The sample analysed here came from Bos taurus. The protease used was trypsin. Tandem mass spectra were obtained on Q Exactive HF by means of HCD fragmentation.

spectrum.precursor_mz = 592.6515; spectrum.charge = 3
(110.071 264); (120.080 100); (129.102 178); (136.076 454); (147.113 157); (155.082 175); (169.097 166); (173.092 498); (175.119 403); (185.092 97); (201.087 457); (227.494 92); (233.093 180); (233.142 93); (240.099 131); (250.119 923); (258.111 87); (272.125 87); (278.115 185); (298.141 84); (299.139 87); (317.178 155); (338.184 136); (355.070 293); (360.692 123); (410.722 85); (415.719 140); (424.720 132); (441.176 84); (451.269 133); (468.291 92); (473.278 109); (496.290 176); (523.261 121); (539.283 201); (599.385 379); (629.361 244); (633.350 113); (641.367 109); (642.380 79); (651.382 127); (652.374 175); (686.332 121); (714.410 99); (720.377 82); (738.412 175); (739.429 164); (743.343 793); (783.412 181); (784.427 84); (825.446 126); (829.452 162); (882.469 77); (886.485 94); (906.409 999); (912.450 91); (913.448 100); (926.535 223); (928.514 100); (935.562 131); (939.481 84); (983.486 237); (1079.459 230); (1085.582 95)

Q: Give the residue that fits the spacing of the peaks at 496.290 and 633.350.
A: Gap of 137.060 observed, consistent with residue mass 137.059 for histidine (H).

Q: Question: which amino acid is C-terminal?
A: Residue: arginine (R).

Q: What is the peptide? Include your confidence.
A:
1. RLPEHSQVDDPTLLR (prob. 99%)

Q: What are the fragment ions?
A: 110.071 imm H; 175.119 y1; 317.178 b5²⁺; 360.692 b6²⁺; 415.719 b7-H2O²⁺; 424.720 b7²⁺; 468.291 a4; 496.290 b4; 523.261 b9-NH3²⁺; 599.385 y5; 633.350 b5; 714.410 y6; 720.377 b6; 829.452 y7; 928.514 y8
Likely co-fragmented peptide: AEAEMLYQTK, 2+, precursor 592.29. Ions: 147.113 y1; 201.087 b2; 272.125 b3; 539.283 y4; 783.412 y6; 912.450 y7; 983.486 y8